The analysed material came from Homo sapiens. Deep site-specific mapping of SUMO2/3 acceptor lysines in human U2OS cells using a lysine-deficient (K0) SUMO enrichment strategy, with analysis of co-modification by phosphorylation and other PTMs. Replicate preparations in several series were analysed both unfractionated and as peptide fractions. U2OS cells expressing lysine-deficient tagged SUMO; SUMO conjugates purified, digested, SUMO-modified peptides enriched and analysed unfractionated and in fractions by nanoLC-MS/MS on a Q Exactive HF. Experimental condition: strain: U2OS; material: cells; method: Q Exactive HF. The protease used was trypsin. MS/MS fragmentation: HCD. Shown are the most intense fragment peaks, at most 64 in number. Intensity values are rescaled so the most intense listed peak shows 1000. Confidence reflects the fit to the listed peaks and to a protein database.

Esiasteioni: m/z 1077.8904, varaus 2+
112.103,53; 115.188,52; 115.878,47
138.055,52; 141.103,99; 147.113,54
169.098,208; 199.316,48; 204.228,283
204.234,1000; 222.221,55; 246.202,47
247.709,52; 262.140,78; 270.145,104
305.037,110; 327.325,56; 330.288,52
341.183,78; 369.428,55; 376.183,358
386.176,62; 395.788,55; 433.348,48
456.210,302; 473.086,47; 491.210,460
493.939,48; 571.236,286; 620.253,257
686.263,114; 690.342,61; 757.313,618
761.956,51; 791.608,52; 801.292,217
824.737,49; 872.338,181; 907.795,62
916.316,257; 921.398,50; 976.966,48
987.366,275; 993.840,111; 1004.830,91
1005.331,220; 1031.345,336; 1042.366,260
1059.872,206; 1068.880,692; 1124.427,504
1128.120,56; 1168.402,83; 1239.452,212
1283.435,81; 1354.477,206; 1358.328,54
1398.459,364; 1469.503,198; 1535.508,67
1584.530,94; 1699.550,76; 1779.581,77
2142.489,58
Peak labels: a2 141.103 | y1 147.113 | b2 169.098 | y2 262.140 | b3 270.145 | b4 341.183 | y3 376.183 | b5 456.210 | y4 491.210 | b6 571.236 | y5 620.253 | b7 686.263 | y6 757.313 | b8 801.292 | y7 872.338 | y15^2 907.795 | b9 916.316 | y8 987.366 | y17^2 993.840 | b18^2 1004.830 | b10 1031.345 | y18^2 1042.366 | p-H2O^2 1068.880 | y9 1124.427 | b11 1168.402 | y10 1239.452 | b12 1283.435 | y11 1354.477 | b13 1398.459 | y12 1469.503 | b14 1535.508 | y13 1584.530 | y14 1699.550 | b16 1779.581
Top candidate: APTADDDDDDHDDHEDNDK (99%)
Molecular formula: C82H115N25O44; Theoretical neutral mass: 2153.7530 Da; Error: +6.2 ppm; Order not shown by the fragments: none